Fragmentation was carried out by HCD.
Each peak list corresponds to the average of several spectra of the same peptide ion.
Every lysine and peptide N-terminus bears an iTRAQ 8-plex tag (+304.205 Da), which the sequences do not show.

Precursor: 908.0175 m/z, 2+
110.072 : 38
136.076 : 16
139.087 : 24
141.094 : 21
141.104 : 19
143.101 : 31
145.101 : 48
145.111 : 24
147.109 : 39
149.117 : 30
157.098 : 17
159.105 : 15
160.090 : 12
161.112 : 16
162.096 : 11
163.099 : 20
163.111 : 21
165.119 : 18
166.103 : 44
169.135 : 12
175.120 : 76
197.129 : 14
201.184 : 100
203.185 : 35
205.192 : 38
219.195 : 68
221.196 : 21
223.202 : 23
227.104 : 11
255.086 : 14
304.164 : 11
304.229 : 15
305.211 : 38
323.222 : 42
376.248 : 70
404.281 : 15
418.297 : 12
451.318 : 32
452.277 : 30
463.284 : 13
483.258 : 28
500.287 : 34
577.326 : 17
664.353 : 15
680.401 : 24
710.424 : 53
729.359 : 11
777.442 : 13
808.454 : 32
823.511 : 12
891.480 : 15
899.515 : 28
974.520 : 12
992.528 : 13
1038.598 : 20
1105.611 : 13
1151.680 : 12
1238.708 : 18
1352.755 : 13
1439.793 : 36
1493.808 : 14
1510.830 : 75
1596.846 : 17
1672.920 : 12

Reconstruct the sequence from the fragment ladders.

The 2+ precursor at m/z 908.0175 corresponds to a neutral mass of 1814.020 Da.

y series from the C-terminal end, starting value H2O + H+ (19.018):
y1 175.120: +156.102 = R
y2 304.164: +129.044 = E
y4 500.287: +196.123 = tentatively P + V, order unknown
y6 710.424: +210.137 = tentatively L/I + P, order unknown
y7 823.511: +113.087 = L/I
y9 1038.598: +215.087 = tentatively N + T, or Q + S, order unknown
y10 1151.680: +113.082 = L/I
y11 1238.708: +87.028 = S
y12 1352.755: +114.047 = N
y13 1439.793: +87.038 = S
Last y -> MH+ (whole peptide): 375.23 = A with the terminal +304.21

b-ion ladder, read starting at the N-terminus, from a single proton (1.007):
b1 376.248: +375.241 = A with the terminal +304.21
b2 463.284: +87.036 = S
b3 577.326: +114.042 = N
b4 664.353: +87.027 = S
b5 777.442: +113.089 = L/I
b6 891.480: +114.038 = N
b7 992.528: +101.048 = T
b8 1105.611: +113.083 = L/I

Reading, N- to C-terminus: ASNSLNTL[210.137 Da][196.123 Da]ER (unresolved stretches are given as masses). Each L may be isoleucine.

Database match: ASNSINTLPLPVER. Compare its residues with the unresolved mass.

210.137 Da is PL, whose residues add up to 210.137.
196.123 Da is PV, whose residues add up to 196.121.
Whole peptide: calculated 1814.020 Da, measured 1814.020.

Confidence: almost certain
Labelled peaks: y1 (175.120), y2 (304.164), y4 (500.287), y6 (710.424), y7 (823.511), y9 (1038.598), y10 (1151.680), y11 (1238.708), y12 (1352.755), y13 (1439.793), b1 (376.248), b2 (463.284), b3 (577.326), b4 (664.353), b5 (777.442), b6 (891.480), b7 (992.528), b8 (1105.611), y4-NH3 (483.258), b7-H2O (974.520), parent-NH3++ (899.515), cleaved tag (305.211)